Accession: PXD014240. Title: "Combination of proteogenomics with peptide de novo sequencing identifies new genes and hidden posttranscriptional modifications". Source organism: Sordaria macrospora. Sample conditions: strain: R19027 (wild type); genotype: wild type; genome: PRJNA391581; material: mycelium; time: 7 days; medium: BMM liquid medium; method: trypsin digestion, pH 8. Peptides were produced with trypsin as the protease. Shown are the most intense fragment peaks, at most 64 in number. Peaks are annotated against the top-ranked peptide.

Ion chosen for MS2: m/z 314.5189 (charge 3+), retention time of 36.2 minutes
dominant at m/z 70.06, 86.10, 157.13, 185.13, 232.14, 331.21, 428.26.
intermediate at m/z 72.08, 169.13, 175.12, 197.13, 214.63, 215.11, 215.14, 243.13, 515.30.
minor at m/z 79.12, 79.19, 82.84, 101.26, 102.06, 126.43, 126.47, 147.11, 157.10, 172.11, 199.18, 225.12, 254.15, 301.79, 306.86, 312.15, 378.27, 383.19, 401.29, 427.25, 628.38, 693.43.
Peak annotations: y1 +R 175.12, y2 +G 232.14, y3 +V 331.21, y4 +P 428.26, y4²⁺ 214.63, y5 +S 515.30, y6 +L 628.38, b2 +AL 185.13, b4 +EL 427.25, y2-NH3 215.11, a2 157.13, internal VG 157.10, internal PV-CO 169.13, internal PV 197.13, internal LE-CO 215.14, internal LE-H2O 225.12, internal LE 243.13, internal PVG 254.15, imm. V 72.08, imm. L/I 86.10, imm. E 102.06
Top candidate: ALELSPVGR
Probability: 0.99
Runners-up: none found
Calculated mass: 940.5342 Da
Bonds covered: 7 of 8
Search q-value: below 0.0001
Measured neutral mass: 940.535 Da
Residues whose order the peaks leave open: A1-L2